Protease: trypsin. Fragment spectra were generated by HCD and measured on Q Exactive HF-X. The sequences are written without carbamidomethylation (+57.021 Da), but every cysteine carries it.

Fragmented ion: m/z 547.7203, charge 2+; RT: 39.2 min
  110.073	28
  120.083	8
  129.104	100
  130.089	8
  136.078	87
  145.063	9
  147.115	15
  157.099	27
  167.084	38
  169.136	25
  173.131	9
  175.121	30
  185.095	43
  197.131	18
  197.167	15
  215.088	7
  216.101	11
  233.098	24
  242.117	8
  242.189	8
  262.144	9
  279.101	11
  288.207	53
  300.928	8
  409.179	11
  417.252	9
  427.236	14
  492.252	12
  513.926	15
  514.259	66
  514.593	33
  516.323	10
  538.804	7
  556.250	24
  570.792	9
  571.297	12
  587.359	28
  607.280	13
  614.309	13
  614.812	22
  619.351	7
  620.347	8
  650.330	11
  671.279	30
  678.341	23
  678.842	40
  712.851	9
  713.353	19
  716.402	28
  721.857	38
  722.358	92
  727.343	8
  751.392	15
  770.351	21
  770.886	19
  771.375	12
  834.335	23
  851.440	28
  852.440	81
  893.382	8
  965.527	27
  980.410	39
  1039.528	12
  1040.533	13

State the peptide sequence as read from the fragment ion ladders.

The precursor at m/z 547.7203, charge 2+, has a neutral mass of 1093.426 Da.

y series, C-terminal residue first, counted from water plus a proton (19.018):
y1 147.115: +128.097 = K
y2 262.144: +115.029 = D
y3 409.179: +147.035 = M(+15.99)
y4 556.250: +147.071 = F
y5 671.279: +115.029 = D
y6 834.335: +163.056 = Y
Subtract the last y ion from the whole peptide (MH+): 260.10 = maybe E + M, or P + Y; order not shown

What the steps support is {260.10}YDFM[Oxidation]DK; they leave the rest open.

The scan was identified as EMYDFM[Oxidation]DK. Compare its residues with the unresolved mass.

EM weighs 260.083, for the gap of 260.10.
Peptide mass: 1093.410 Da (calculated).

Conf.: 0.99
Peak assignments: 129.104 is y1-H2O, 136.078 is imm Y, 671.279 is y5, 556.250 is y4, 233.098 is a2, 834.335 is y6, 147.115 is y1, 607.280 is y5-CH4SO, 492.252 is y4-CH4SO, 409.179 is y3, 262.144 is y2, 120.083 is imm F, 130.089 is y1-NH3